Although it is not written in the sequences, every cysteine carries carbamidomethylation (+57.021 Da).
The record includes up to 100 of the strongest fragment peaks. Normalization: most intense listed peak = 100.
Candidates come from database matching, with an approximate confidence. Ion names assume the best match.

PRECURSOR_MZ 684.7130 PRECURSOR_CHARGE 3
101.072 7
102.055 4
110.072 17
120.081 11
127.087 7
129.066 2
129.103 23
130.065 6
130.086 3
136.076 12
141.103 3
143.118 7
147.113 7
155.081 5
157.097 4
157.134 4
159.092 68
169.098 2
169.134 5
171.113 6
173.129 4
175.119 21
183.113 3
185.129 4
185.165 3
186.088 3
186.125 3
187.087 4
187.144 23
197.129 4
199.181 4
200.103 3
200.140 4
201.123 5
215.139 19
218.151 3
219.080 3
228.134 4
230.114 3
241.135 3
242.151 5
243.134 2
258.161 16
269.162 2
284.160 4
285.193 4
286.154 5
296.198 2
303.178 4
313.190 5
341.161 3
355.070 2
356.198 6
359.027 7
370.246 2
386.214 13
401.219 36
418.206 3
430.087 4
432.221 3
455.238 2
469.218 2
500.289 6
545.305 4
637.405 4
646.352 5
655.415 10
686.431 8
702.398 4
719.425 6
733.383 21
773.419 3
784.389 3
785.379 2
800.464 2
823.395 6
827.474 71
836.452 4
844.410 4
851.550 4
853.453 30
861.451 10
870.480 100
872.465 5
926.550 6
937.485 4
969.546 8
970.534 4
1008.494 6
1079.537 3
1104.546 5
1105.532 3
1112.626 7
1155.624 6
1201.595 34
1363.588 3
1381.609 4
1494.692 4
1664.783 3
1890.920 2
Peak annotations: y1 +R = 175.119, y2 +Q = 303.178, y3 +E = 432.221, y4 +L = 545.305, y5 +T = 646.352, y6 +S = 733.383, y7 +Q = 861.451, y9 +GW = 1104.546, y10 +P = 1201.595, b2 +GK = 186.125, b7 = 655.415, y2-17 = 286.154, y7-17 = 844.410, b2-17 = 169.098, b7-18 = 637.405, internal KGV = 285.193, internal PGW = 341.161, internal PGWQ = 469.218, Imm-Q = 101.072, Imm-E = 102.055, Imm-W = 159.092
Peptide candidates:
#1 GKGVVTLPVPGWQSTLEQR (confidence 98%)
Monoisotopic mass: 2051.1164 Da | Taxon: Enterobacter cloacae | Order not shown by the fragments: G1-K2, G3-L7, P8-V9, G11-W12

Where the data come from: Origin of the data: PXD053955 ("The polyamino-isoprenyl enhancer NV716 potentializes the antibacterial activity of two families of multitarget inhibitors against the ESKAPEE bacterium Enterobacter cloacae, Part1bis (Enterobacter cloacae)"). Species sampled: Enterobacter cloacae. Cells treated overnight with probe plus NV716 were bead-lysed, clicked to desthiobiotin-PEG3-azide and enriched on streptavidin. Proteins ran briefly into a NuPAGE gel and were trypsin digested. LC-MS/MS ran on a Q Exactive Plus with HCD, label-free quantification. Recorded for this sample: strain: ATCC 23355; material: cell lysate; extract: streptavidin enrichment of click-labelled proteins. The enzyme used for digestion was trypsin. Data acquired on Q Exactive Plus. Fragments with a clear isotope pattern were recalculated as singly charged ions.